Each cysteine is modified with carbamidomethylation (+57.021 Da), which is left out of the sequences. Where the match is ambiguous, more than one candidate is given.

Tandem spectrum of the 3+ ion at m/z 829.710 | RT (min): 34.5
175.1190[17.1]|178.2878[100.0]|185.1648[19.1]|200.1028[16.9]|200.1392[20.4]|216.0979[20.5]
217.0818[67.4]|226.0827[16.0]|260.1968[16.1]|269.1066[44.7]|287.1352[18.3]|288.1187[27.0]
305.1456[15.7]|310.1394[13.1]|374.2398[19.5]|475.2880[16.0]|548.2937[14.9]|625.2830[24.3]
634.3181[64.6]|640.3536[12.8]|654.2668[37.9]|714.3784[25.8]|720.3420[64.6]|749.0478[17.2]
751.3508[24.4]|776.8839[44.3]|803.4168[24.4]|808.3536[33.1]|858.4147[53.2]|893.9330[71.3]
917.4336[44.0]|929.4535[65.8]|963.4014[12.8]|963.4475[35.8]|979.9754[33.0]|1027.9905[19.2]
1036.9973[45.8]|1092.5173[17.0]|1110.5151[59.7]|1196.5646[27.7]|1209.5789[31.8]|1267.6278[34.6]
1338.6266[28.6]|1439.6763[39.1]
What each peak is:
175.1190 y1 +R
640.3536 y5
803.4168 y6 +Y
963.4475 y7 +C
1110.5151 y8 +F
1209.5789 y9 +V
1338.6266 y10 +E
917.4336 y15^2
269.1066 b2 +MH
654.2668 b6
963.4014 b9 +PPD
310.1394 int(PPD)
625.2830 int(PPDSVE)
Candidates, best first:
* MHQDAAPPDSVEVFCYSQHLR, confident, 99%
Modified residues: only the fixed ones
Molecular formula: C107H159N31O34S2
Explained intensity: 27%
Bond coverage: 10 of 20
From protein: Adenylate cyclase (cyaA, Q8XAP1)
Taxon: Escherichia coli
Order taken from the database: M1-H2, Q3-A6, P7-D9, S10-V11, S17-L20

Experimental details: Sample: Escherichia coli. Sample conditions: run type: fraction series; strain: K12; material: affinity pull-down eluate from cell lysate; genotype: SPA-tagged nusG; treatment: anti-FLAG pull-down, bait NusG; extract: sulfo-SDA crosslinked tryptic peptides, peptide size exclusion fraction; fraction: SEC fraction 08. Digest: trypsin. Instrument | Orbitrap Fusion Lumos.